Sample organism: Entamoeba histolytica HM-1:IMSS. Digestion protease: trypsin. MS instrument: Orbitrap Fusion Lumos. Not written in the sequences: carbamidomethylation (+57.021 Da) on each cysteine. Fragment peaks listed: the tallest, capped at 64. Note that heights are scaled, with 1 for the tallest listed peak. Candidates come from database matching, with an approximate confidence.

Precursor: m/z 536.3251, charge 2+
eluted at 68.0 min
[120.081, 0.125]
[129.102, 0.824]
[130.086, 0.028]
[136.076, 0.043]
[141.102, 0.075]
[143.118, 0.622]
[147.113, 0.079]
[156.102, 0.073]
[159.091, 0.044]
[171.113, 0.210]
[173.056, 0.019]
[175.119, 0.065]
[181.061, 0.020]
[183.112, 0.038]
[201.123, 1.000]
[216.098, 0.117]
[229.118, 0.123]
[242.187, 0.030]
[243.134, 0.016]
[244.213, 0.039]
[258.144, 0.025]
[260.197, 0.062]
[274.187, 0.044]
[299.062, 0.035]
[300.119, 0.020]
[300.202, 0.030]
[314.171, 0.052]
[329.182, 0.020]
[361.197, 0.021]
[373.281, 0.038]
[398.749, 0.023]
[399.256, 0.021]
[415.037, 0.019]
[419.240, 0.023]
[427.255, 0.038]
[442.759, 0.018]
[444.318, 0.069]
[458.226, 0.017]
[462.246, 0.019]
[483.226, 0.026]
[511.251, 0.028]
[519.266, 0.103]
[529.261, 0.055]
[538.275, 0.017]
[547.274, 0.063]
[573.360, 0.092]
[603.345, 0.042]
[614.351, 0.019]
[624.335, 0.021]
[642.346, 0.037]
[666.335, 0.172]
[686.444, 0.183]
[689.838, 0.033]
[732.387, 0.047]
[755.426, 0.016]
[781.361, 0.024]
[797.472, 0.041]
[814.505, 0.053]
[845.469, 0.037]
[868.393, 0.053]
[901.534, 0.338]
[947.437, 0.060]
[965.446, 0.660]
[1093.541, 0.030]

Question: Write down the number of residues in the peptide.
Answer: Its length is 10 residues.

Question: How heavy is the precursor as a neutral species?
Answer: Taking the proton mass 1.00728 off the m/z and then multiplying by 2 gives 1070.636 Da.

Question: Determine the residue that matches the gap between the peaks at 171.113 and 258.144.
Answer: The match is serine (S): gap 87.031, residue mass 87.032.

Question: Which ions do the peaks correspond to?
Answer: y1+ +K = 147.113, y2+ +L = 260.197, y3+ +L = 373.281, y4+ +A = 444.318, y5+ +E = 573.360, y6+ +L = 686.444, y7+ +Q = 814.505, y8+ +S = 901.534, b2+ +AV = 171.113, b3+ +S = 258.144, y1-H2O+ = 129.102, y1-NH3+ = 130.086, y2-H2O+ = 242.187, y7-NH3+ = 797.472, y7-H2O++ = 398.749, y8-NH3++ = 442.759, a2+ = 143.118, int(LEA) = 314.171, int(SQL) = 329.182, int(LEAL) = 427.255, int(SQLE) = 458.226

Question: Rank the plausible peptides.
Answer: AVSQLEALLK 99%
Likely co-fragmented peptide: DIDGLKPSDFGTWR [z=3] - y1+ = 175.119, b2+ = 229.118, y2+ = 361.197, y3+ = 462.246, y4+ = 519.266, b6+ = 642.346, y5+ = 666.335, y6+ = 781.361, y7+ = 868.393, y8+ = 965.446, y9+ = 1093.541